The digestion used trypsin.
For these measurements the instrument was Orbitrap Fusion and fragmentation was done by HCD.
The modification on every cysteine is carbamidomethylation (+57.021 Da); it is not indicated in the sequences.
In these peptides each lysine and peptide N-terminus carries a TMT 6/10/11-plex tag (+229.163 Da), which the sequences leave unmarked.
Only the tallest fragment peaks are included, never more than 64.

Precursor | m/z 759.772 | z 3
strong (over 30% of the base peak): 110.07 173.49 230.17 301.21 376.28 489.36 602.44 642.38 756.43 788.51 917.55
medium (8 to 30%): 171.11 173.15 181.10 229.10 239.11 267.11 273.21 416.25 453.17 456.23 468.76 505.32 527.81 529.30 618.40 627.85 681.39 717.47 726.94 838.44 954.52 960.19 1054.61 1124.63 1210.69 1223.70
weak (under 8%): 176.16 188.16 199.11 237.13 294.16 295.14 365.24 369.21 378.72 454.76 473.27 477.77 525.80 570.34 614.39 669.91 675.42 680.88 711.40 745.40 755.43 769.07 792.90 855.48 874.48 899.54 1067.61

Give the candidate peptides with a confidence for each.
APMLNPTLGVHEADLLK
Conf.: almost certain
Other candidates: nothing close

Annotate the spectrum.
110.07 [imm. H] | 171.11 [int. LG] | 181.10 [int. PT-18] | 199.11 [int. PT] | 229.10 [int. PM] | 230.17 [tag ion] | 237.13 [int. VH] | 239.11 [int. HE-28] | 267.11 [int. HE] | 273.21 [a1] | 294.16 [int. GVH] | 301.21 [b1] | 369.21 [int. PTLG] | 376.28 [y1] | 453.17 [int. HEAD] | 456.23 [int. PMLN] | 489.36 [y2] | 527.81 [y7^2] | 529.30 [b3] | 602.44 [y3] | 614.39 [a4] | 642.38 [b4] | 680.88 [b11^2] | 717.47 [y4] | 745.40 [b12^2] | 756.43 [b5] | 788.51 [y5] | 838.44 [b14^2] | 899.54 [y6-18] | 917.55 [y6] | 954.52 [b7] | 1054.61 [y7] | 1067.61 [b8] | 1124.63 [b9] | 1210.69 [y9] | 1223.70 [b10]